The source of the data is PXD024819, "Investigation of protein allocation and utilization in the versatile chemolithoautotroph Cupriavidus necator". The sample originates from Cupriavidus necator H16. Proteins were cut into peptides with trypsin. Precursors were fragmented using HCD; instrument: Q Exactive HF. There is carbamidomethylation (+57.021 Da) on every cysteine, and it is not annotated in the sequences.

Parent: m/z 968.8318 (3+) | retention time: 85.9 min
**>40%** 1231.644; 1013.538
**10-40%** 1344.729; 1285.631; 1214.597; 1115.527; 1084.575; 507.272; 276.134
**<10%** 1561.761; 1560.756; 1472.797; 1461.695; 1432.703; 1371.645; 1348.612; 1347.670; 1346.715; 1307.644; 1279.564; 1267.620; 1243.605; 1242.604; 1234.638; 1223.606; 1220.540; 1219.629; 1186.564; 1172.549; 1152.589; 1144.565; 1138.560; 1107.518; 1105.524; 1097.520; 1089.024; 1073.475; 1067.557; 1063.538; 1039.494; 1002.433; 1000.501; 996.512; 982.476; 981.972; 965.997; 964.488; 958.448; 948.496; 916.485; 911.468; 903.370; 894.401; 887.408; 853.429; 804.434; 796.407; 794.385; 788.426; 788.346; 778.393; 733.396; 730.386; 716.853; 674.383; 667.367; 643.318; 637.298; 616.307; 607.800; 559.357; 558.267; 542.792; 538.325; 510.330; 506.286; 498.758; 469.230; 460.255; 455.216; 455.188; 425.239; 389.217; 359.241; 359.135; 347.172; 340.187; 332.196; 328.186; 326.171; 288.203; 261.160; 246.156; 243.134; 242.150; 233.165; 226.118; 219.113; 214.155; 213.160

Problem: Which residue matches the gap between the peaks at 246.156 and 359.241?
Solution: The match is leucine or isoleucine (L/I): gap 113.085, residue mass 113.084.

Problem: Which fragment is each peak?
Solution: 246.156 [y2 +AR] | 359.241 [y3 +I] | 559.357 [y5 +SL] | 674.383 [y6 +D] | 788.426 [y7 +N] | 916.485 [y8 +Q] | 1013.538 [y9 +P] | 507.272 [y9++] | 1084.575 [y10 +A] | 542.792 [y10++] | 1231.644 [y11 +F] | 1344.729 [y12 +I] | 1472.797 [y13 +Q] | 213.160 [b2 +VI] | 328.186 [b3 +D] | 425.239 [b4 +P] | 538.325 [b5 +I] | 667.367 [b6 +E] | 796.407 [b7 +E] | 853.429 [b8 +G] | 1000.501 [b9 +F] | 1115.527 [b10 +D] | 1214.597 [b11 +V] | 1285.631 [b12 +A] | 1432.703 [b13 +F] | 1560.756 [b14 +Q] | 996.512 [y9-NH3] | 498.758 [y9-NH3++] | 1067.557 [y10-NH3] | 778.393 [b7-H2O] | 1097.520 [b10-H2O] | 1267.620 [b12-H2O] | 510.330 [a5] | 214.155 [internal-QI-CO] | 219.113 [internal-AF] | 226.118 [internal-PQ] | 233.165 [internal-IF-CO] | 242.150 [internal-QI] | 243.134 [internal-IE] | 261.160 [internal-IF] | 276.134 [internal-FQ] | 326.171 [internal-IDP] | 332.196 [internal-IFA] | 340.187 [internal-PIE] | 347.172 [internal-AFQ] | 389.217 [internal-FQI] | 455.188 [internal-PQND] | 455.216 [internal-DPIE] | 460.255 [internal-AFQI] | 469.230 [internal-PIEE] | 1561.761 [b14 isotope]

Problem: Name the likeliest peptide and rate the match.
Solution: VIDPIEEGFDVAFQIFAPQNDSLIAR
Certainty: very high

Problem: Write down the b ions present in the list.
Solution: b2, b3, b4, b5, b6, b7, b8, b9, b10, b11, b12, b13 and b14.

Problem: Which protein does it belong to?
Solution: LysR family transcriptional regulator (H16_B1936, Q0JZV6), residues 131 to 156.